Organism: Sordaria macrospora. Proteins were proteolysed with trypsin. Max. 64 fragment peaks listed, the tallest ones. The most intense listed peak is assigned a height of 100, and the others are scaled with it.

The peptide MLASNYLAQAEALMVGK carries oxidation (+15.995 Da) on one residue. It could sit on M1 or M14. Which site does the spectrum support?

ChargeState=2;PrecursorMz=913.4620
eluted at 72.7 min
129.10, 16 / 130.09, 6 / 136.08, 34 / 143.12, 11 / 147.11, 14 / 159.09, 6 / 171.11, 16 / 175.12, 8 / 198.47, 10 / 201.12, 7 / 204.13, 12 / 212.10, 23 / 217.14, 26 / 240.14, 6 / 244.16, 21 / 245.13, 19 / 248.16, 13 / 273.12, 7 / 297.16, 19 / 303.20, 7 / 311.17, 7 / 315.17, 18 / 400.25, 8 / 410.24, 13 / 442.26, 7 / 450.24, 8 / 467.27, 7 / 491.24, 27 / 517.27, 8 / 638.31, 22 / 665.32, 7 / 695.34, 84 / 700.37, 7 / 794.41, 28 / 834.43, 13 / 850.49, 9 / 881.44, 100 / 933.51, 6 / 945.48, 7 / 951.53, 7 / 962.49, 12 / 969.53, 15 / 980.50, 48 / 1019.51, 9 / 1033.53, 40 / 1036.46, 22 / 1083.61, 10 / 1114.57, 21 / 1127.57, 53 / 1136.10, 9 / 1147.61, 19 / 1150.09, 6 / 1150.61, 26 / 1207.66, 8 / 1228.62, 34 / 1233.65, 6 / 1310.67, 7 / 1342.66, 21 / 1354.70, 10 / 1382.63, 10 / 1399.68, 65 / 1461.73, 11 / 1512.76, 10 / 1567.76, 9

Answer: M14 (MLASNYLAQAEALM[+15.9949]VGK). M14 fits b_2+ at 245.13, y_8+ at 834.43 and y_10+ at 1033.53; the alternative, M1, fails to.

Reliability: 99%
Assignments: 129.10 y_1-H2O+, 130.09 y_1-NH3+, 136.08 immonium Y, 147.11 y_1+, 204.13 y_2+, 217.14 a_2+, 245.13 b_2+, 303.20 y_3+, 450.24 y_4+, 517.27 y_10++, 834.43 y_8+, 945.48 y_9-NH3+, 962.49 y_9+, 969.53 y_10-CH4SO+, 1033.53 y_10+
Probably mixed in: GLGSLGNTFVSVGFGGETK (2+, m/z 913.97): 171.11 b_2+, 248.16 y_2+, 315.17 b_4+, 491.24 y_5+, 638.31 y_6+, 695.34 y_7+, 794.41 y_8+, 881.44 y_9+, 980.50 y_10+, 1127.57 y_11+, 1228.62 y_12+, 1342.66 y_13+, 1399.68 y_14+, 1512.76 y_15+